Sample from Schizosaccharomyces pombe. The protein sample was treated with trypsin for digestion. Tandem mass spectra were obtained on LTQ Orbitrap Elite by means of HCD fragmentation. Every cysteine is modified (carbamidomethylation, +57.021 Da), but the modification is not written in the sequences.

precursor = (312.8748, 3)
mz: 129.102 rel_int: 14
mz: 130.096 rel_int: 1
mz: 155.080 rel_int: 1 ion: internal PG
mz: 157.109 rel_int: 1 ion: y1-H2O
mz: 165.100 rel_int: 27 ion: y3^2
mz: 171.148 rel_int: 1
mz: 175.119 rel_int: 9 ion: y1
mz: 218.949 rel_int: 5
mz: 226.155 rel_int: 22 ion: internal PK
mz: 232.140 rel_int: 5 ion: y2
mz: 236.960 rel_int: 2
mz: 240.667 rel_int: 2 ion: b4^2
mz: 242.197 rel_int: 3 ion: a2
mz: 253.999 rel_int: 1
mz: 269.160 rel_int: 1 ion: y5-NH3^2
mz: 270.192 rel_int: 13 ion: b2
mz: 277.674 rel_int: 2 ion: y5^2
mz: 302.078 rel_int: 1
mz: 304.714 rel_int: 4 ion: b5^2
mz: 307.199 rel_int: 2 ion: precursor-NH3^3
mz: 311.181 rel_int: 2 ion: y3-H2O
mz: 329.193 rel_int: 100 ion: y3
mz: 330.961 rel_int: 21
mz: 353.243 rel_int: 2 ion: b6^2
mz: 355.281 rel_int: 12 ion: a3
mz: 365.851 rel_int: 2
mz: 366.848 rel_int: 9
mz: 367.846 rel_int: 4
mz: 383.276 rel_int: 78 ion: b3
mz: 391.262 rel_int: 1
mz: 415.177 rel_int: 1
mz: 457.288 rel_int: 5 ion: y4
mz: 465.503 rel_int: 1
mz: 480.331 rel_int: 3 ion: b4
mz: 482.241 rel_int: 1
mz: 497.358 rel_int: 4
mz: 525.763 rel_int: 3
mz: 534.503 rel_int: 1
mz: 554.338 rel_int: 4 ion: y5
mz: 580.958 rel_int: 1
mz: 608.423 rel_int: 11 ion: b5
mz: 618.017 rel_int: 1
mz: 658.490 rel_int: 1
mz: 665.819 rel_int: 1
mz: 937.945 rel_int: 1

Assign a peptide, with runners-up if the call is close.
RILPKPGR (confident, 99%)

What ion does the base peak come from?
m/z 329.193 is identified as y3, representing the last 3 residues (PGR), charge 1+.

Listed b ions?
b2, b3, b4, b5 and b6.